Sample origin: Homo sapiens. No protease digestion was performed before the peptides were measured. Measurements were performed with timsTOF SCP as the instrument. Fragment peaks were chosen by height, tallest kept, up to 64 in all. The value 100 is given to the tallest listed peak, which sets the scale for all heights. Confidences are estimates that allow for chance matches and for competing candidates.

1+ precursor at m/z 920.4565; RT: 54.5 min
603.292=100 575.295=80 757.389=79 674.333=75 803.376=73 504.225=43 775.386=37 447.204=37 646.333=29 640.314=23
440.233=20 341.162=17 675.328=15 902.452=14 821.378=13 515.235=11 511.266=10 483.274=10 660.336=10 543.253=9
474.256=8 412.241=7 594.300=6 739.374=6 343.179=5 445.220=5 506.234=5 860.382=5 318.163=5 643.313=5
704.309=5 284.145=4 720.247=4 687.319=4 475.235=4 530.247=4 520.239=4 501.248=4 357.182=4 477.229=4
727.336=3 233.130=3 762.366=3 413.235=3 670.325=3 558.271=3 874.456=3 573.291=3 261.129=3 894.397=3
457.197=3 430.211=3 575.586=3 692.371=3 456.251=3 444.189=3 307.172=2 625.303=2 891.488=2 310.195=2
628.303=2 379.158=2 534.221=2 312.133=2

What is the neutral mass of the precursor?
919.449 Da, the result of (m/z minus 1.00728) times 1.

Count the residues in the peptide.
Length: 8 residues.

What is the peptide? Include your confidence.
#1 YPWGVAEV | 0.99

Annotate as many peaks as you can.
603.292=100 [b5] 575.295=80 [a5] 757.389=79 [y7] 674.333=75 [b6] 803.376=73 [b7] 504.225=43 [b4] 775.386=37 [a7] 447.204=37 [b3] 646.333=29 [a6] 640.314=23 [internal-PWGVAE]
440.233=20 [internal-PWGV] 341.162=17 [internal-PWG] 675.328=15 [b6 isotope] 902.452=14 [prec-H2O] 821.378=13 [n/a] 515.235=11 [n/a] 511.266=10 [internal-PWGVA] 483.274=10 [n/a] 660.336=10 [y6] 543.253=9 [n/a]
474.256=8 [y5] 412.241=7 [n/a] 594.300=6 [n/a] 739.374=6 [y7-H2O] 343.179=5 [internal-WGV] 445.220=5 [n/a] 506.234=5 [n/a] 860.382=5 [n/a] 318.163=5 [y3] 643.313=5 [n/a]
704.309=5 [n/a] 284.145=4 [internal-PW] 720.247=4 [n/a] 687.319=4 [n/a] 475.235=4 [n/a] 530.247=4 [n/a] 520.239=4 [n/a] 501.248=4 [n/a] 357.182=4 [internal-GVAE] 477.229=4 [n/a]
727.336=3 [n/a] 233.130=3 [a2] 762.366=3 [n/a] 413.235=3 [n/a] 670.325=3 [n/a] 558.271=3 [n/a] 874.456=3 [n/a] 573.291=3 [n/a] 261.129=3 [n/a] 894.397=3 [n/a]
457.197=3 [n/a] 430.211=3 [n/a] 575.586=3 [n/a] 692.371=3 [n/a] 456.251=3 [y5-H2O] 444.189=3 [n/a] 307.172=2 [n/a] 625.303=2 [n/a] 891.488=2 [n/a] 310.195=2 [n/a]
628.303=2 [n/a] 379.158=2 [n/a] 534.221=2 [n/a] 312.133=2 [n/a]

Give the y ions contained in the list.
y3, y5, y6 and y7.